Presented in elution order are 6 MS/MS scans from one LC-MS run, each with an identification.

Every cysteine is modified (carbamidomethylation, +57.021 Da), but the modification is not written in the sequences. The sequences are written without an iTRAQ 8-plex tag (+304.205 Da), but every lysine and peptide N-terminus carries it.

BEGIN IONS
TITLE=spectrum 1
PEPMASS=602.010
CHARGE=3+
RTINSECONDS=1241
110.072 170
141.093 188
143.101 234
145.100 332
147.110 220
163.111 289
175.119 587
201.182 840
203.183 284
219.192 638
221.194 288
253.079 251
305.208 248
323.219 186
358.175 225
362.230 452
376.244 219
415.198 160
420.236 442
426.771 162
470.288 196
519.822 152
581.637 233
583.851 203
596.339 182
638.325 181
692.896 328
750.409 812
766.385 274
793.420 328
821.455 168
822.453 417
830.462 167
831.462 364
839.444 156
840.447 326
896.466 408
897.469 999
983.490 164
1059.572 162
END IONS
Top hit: DKSVQATYQR
Est. probability: 99%
Not ruled out: none found
Matched intensity: 21%
Peak annotations:
- y1, 175.119
- b1, 420.236
- b2²⁺, 426.771
- b3²⁺, 470.288
- b4²⁺, 519.822
- b5²⁺, 583.851
- prec-NH3³⁺, 596.339
- y5, 638.325
- y9²⁺, 692.896
- y6, 766.385

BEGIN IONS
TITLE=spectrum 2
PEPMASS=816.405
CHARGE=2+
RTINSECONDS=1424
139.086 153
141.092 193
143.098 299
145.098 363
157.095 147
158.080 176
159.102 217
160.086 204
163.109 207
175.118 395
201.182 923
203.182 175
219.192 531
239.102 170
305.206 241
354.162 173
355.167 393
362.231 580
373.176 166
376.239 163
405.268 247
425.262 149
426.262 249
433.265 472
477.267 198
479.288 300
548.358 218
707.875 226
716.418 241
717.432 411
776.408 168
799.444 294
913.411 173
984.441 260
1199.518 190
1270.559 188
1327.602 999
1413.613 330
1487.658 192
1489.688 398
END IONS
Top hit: GASQAGMTAYGTGR
Est. probability: 90%
Not ruled out: none found
Matched intensity: 24%; Taxon: Penaeus vannamei
Peak annotations:
- y1, 175.118
- b1, 362.231
- y4-NH3, 373.176
- a2, 405.268
- b2, 433.265
- b6, 776.408
- y9, 913.411
- y10, 984.441
- y12, 1199.518
- y13, 1270.559

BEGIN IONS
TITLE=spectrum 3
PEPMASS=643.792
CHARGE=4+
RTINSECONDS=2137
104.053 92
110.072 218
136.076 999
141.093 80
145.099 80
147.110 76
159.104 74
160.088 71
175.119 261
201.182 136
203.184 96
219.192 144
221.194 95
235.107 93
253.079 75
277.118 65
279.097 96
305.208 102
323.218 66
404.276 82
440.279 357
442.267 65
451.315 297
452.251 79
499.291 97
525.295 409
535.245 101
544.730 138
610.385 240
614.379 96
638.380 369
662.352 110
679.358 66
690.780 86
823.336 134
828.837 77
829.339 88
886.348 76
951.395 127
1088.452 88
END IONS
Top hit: YGLYDFEYEHQCQGTSDR
Est. probability: 99%
Not ruled out: none found
Matched intensity: 64%; Taxon: Penaeus vannamei
Peak annotations:
- immonium H, 110.072
- immonium Y, 136.076
- y1, 175.119
- int(FE), 277.118
- int(YD), 279.097
- a1, 440.279
- b2, 525.295
- y5, 535.245
- y9²⁺, 544.730
- a3, 610.385
- b3, 638.380
- y11²⁺, 690.780
- y7, 823.336
- y13²⁺, 828.837
- y13²⁺ M+1, 829.339
- y14²⁺, 886.348
- y8, 951.395
- y9, 1088.452

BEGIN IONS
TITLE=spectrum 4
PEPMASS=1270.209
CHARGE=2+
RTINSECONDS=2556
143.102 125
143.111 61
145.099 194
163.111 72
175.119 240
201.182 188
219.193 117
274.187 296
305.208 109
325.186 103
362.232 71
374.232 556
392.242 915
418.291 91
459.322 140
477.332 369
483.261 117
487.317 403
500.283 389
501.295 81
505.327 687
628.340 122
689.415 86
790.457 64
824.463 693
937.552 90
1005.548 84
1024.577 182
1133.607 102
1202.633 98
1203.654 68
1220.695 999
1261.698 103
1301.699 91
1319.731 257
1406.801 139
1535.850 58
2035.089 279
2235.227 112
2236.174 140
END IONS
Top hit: SLPSTSQQSVPVSLPVQPEVR
Est. probability: 99%
Not ruled out: none found
Matched intensity: 77%; Taxon: Penaeus vannamei
Peak annotations:
- y1, 175.119
- y2, 274.187
- int(PVQ), 325.186
- b1, 392.242
- a2, 477.332
- y4-NH3, 483.261
- b2-H2O, 487.317
- y4, 500.283
- b2, 505.327
- y5, 628.340
- b4, 689.415
- b5, 790.457
- y7, 824.463
- y8, 937.552
- b7, 1005.548
- y9, 1024.577
- b8, 1133.607
- b9-H2O, 1202.633
- y11-NH3, 1203.654
- y11, 1220.695
- prec-NH3²⁺, 1261.698
- b10-H2O, 1301.699
- b10, 1319.731
- y13, 1406.801
- y19, 2035.089

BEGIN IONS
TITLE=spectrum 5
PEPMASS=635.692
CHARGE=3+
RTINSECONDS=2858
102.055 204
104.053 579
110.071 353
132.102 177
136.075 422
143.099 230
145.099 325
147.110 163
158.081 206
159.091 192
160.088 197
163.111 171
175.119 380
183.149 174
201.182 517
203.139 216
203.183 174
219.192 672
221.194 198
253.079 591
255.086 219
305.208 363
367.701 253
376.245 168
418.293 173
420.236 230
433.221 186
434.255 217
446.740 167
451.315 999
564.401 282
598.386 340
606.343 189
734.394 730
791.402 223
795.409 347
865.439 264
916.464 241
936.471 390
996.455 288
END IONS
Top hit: DFEGGEGVLVFK
Est. probability: 90%
Not ruled out: none found
Matched intensity: 17%; Taxon: Penaeus vannamei
Peak annotations:
- immonium E, 102.055
- b1, 420.236
- y1, 451.315
- y2, 598.386
- b7, 996.455

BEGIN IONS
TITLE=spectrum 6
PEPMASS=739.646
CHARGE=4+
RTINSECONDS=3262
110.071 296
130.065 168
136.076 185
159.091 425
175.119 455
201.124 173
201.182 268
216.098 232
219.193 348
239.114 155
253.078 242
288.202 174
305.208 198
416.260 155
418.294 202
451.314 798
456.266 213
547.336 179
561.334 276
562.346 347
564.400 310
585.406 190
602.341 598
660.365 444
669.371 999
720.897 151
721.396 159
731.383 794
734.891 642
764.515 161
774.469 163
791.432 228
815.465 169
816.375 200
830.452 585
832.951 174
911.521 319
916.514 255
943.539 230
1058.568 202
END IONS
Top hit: LQVEHPISEMITNTDLVEWQLR
Est. probability: 99%
Not ruled out: none found
Matched intensity: 64%; Taxon: Penaeus vannamei
Peak annotations:
- immonium H, 110.071
- immonium W, 159.091
- y1, 175.119
- int(IS), 201.124
- int(TN), 216.098
- y2, 288.202
- y3, 416.260
- b1, 418.294
- b5²⁺, 456.266
- b7²⁺, 561.334
- y4, 602.341
- b9-H2O²⁺, 660.365
- b9²⁺, 669.371
- y5, 731.383
- b10²⁺, 734.891
- b4, 774.469
- b11²⁺, 791.432
- y6, 830.452
- b12-H2O²⁺, 832.951
- b5, 911.521
- y7, 943.539
- y8, 1058.568

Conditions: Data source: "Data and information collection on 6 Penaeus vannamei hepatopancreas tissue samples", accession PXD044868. Biological source: Penaeus vannamei. Sample details: material: hepatopancreas; treatment: white spot syndrome virus infection; time: 12 h post infection. Enzymatic digestion was performed using trypsin. Spectra from Q Exactive HF.